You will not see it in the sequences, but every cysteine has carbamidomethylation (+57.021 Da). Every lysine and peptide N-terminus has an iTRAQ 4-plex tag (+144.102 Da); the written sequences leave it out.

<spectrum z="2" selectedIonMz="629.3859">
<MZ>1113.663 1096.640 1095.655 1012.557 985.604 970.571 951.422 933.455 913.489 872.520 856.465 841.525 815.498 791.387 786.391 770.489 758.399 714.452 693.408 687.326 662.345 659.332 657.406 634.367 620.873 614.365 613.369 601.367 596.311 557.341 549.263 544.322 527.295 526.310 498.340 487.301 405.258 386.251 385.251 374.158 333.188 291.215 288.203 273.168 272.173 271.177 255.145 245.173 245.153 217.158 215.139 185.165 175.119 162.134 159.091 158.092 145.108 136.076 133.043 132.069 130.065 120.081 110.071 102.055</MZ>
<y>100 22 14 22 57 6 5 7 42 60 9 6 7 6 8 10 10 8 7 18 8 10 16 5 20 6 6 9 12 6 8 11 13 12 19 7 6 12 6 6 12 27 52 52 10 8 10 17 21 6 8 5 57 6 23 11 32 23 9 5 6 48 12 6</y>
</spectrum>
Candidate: QIGTLLAELR (very high, 99%)
PTMs: only the fixed ones | Elemental formula: C53[13C]3H100N15[15N]O16 | Theoretical neutral mass: 1256.7574 Da | Error: -0.1 ppm | Intensity explained: 45% | Backbone bonds with an ion: 9 of 9 | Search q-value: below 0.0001 | Taxon: Mus musculus | Observed mass: 1256.757 Da | Order not shown by the fragments: none
Labelled peaks:
102.055: imm(E)
145.108: whole tag
158.092: y1-NH3+
175.119: y1+
215.139: int TL
245.173: a1+
271.177: y2-NH3+
273.168: b1+
288.203: y2+
386.251: b2+
526.310: b4-H2O+
527.295: b4-NH3+
544.322: b4+
601.367: y5+
620.873: precursor-NH3++
657.406: b5+
714.452: y6+
770.489: b6+
815.498: y7+
841.525: b7+
872.520: y8+
970.571: b8+
985.604: y9+

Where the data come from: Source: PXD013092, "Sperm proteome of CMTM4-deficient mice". The sample comes from Mus musculus. Sample details: material: sperm; itraq mix: Cmtm4 knockout and wild type. Proteolytic enzyme: trypsin. Tandem mass spectra were obtained on Q Exactive.